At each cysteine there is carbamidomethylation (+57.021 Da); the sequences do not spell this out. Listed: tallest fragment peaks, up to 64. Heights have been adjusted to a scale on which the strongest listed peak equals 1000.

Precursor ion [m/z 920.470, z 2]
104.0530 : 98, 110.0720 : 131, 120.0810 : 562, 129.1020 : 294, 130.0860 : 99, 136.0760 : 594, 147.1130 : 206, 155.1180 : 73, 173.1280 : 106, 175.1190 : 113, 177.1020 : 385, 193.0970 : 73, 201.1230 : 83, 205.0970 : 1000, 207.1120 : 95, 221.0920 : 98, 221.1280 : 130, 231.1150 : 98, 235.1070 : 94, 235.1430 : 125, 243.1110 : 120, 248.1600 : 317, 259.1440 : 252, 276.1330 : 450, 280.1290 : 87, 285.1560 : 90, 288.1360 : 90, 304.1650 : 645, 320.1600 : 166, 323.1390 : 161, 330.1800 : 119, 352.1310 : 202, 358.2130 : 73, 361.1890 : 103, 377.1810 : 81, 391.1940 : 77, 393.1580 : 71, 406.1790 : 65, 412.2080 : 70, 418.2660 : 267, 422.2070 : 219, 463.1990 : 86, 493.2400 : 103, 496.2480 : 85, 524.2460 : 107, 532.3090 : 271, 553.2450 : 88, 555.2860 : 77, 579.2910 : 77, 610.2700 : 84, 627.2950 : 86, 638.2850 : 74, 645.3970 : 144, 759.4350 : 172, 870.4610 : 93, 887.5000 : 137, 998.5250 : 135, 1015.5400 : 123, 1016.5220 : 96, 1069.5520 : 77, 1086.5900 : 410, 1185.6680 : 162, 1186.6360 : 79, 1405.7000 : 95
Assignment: GFVMGYVAQQNLNGITK (prob. 99%)
Modifications: none; Elemental formula: C82H130N22O24S; Calculated monoisotopic mass: 1838.9349 Da; Intensity explained: 63%; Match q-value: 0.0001; From protein: Orotidine 5'-phosphate decarboxylase (pyr-4, P05035); Organism: Neurospora crassa; Neutral mass: 1838.925 Da; Residues the ladder does not order: G1-F2, M4-Y6, A8-Q9, G14-I15
What each peak is:
mz,ion
147.11,y1
248.16,y2
418.27,y4
532.31,y5
645.40,y6
759.44,y7
887.50,y8
1086.59,y10
1185.67,y11
205.10,b2
304.17,b3
129.10,y1-H2O
130.09,y1-NH3
870.46,y8-NH3
998.53,y9-NH3
1069.55,y10-NH3
177.10,a2
193.10,internal-GY-CO
221.09,internal-GY
231.12,internal-VM
243.11,internal-QN
285.16,internal-LNG
288.14,internal-VMG
320.16,internal-GYV
352.13,internal-MGY
104.05,immonium M
120.08,immonium F
136.08,immonium Y

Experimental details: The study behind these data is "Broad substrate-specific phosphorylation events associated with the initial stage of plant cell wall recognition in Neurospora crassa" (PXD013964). This sample is of Neurospora crassa origin. Conditions of this sample: strain: FGSC 2489; genotype: wild type; medium: Vogel's salts, pre-grown on 2% sucrose; treatment: glucomannodextrins; dose: 2 mM; time: 2 minute. Enzyme: trypsin. The data come from Q Exactive.